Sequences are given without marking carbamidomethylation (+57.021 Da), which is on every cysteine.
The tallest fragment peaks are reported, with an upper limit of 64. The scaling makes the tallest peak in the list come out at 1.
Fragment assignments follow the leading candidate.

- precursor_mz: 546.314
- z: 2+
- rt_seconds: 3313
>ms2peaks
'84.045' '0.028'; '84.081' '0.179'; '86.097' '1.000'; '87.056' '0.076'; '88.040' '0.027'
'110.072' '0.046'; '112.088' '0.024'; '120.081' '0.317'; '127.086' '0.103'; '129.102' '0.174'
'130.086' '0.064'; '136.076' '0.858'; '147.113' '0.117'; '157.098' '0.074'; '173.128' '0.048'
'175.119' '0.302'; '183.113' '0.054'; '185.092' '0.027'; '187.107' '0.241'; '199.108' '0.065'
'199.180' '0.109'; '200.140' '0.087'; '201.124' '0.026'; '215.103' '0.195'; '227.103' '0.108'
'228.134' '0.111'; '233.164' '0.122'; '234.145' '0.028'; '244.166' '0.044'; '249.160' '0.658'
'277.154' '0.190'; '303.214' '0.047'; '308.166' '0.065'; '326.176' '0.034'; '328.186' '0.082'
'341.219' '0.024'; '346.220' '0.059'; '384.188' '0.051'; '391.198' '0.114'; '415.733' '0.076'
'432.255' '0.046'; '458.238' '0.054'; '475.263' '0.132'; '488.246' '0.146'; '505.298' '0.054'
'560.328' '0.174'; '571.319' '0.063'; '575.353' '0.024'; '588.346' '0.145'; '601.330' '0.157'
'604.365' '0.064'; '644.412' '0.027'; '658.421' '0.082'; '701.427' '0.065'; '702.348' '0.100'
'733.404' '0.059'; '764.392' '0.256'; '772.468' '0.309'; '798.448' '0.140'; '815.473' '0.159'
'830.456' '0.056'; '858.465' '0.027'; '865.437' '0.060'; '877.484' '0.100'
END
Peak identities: 175.119: y1; 346.220: y2; 475.263: y3; 588.346: y4; 701.427: y5; 815.473: y6; 277.154: b2; 391.198: b3; 458.238: y3-NH3; 571.319: y4-NH3; 798.448: y6-NH3; 249.160: a2; 200.140: internal-LN-CO; 228.134: internal-LN; 341.219: internal-LNL; 84.045: immonium E-H2O; 86.097: immonium L/I; 87.056: immonium N; 112.088: immonium R-NH3; 136.076: immonium Y
Proposed peptide: YLNLIEK[+43.0058]R
Posterior probability: 90%
Mods: carbamylation on K7
Formula: C49H82N14O14
Calculated monoisotopic mass: 1090.6135 Da
Bond coverage: 6 of 7
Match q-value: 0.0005

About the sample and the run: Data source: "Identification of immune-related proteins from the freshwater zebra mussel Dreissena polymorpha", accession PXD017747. The biological material was derived from Dreissena polymorpha. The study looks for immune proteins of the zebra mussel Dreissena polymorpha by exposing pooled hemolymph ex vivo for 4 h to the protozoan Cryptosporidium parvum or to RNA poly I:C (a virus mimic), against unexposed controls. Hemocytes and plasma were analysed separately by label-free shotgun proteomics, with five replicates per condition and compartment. Protease for the digest: trypsin. Mass spectrometer used: Q Exactive HF.